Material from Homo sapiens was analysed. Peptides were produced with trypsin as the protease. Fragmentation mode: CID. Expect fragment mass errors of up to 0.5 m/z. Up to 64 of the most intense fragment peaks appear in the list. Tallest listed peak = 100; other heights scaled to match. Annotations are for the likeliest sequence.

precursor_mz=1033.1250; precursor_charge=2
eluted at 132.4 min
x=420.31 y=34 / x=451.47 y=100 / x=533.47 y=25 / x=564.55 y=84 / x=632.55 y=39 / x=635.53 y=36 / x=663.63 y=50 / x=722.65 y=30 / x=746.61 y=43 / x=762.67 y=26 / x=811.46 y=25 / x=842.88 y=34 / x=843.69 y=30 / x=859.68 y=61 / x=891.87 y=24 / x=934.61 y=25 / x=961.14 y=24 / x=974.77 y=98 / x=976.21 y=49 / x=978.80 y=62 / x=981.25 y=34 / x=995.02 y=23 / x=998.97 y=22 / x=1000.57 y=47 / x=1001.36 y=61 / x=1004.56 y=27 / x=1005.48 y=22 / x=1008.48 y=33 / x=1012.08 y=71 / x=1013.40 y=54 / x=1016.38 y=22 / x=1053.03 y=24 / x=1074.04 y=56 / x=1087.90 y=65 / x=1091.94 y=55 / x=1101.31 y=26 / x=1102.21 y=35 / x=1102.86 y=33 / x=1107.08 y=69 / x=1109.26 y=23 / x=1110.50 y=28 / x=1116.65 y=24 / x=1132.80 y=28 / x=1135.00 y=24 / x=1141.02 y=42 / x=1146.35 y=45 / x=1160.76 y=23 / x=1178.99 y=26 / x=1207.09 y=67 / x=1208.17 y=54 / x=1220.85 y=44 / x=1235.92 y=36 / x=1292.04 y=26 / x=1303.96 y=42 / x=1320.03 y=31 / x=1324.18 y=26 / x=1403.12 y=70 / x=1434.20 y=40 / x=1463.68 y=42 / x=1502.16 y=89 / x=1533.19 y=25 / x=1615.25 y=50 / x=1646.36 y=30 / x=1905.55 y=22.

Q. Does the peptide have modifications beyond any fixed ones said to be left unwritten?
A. Yes, this peptide has a TMTpro tag on the N-terminus and a TMTpro tag on K13.

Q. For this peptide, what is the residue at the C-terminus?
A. Lysine (K)

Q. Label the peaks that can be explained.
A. y1 = 451.47, y2 = 564.55, y3 = 663.63, y4 = 762.67, y5 = 891.87, y6 = 978.80, y7 = 1091.94, y8 = 1207.09, y9 = 1320.03, y10 = 1434.20, y11 = 1533.19, y12 = 1646.36, b1 = 420.31, b2 = 533.47, b3 = 632.55, b4 = 746.61, b5 = 859.68, b6 = 974.77, b7 = 1087.90, b9 = 1303.96, b10 = 1403.12, b11 = 1502.16, b12 = 1615.25, y8 iso1 = 1208.17

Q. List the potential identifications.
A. [+304.2071]-DIVNIDISEVVIK[+304.2071]
Certainty: confident, 99%

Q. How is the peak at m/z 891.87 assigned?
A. The peak at m/z 891.87 comes from y5, that is, the last 5 residues (EVVIK), charge 1+.

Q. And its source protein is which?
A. eEF1A lysine and N-terminal methyltransferase (METTL13, Q8N6R0), residues 73 to 85.